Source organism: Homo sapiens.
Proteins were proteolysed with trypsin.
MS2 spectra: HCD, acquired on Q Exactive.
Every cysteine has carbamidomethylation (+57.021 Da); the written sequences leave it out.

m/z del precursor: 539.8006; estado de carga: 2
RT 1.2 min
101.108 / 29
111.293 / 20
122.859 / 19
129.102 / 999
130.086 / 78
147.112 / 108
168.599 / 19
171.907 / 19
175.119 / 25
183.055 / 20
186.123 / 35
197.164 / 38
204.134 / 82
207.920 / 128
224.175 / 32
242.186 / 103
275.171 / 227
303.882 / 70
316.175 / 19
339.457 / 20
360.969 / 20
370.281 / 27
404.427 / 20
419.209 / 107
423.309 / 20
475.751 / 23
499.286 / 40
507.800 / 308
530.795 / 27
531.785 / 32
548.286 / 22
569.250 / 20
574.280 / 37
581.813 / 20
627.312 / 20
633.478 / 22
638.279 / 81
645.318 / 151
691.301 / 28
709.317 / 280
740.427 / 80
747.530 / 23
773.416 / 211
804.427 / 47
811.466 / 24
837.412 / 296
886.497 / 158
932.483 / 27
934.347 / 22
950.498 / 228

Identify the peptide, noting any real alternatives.
- KLKATM[Oxidation]DAGK: 99%

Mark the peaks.
101.108 = a1, 129.102 = y1-H2O, 130.086 = y1-NH3, 147.112 = y1, 186.123 = y2-H2O, 204.134 = y2, 224.175 = b2-H2O, 242.186 = b2, 275.171 = y3, 370.281 = b3, 419.209 = y8++, 423.309 = b4-H2O, 475.751 = y9++, 507.800 = parent-CH4SO++, 530.795 = parent-H2O++, 574.280 = y6-CH4SO, 638.279 = y6, 645.318 = y7-CH4SO, 691.301 = y7-H2O, 709.317 = y7, 740.427 = b7-CH4SO, 773.416 = y8-CH4SO, 804.427 = b7, 811.466 = b8-CH4SO, 837.412 = y8, 886.497 = y9-CH4SO, 932.483 = b9, 950.498 = y9

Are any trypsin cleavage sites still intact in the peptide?
The enzyme failed to cut after K1 and K3, giving a count of 2.

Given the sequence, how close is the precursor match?
The calculated m/z is 539.7999, so the error is +1.3 ppm.

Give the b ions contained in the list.
b2, b3, b7 and b9.

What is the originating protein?
Adenylate kinase 2, mitochondrial (AK2, P54819), residues 63 to 72.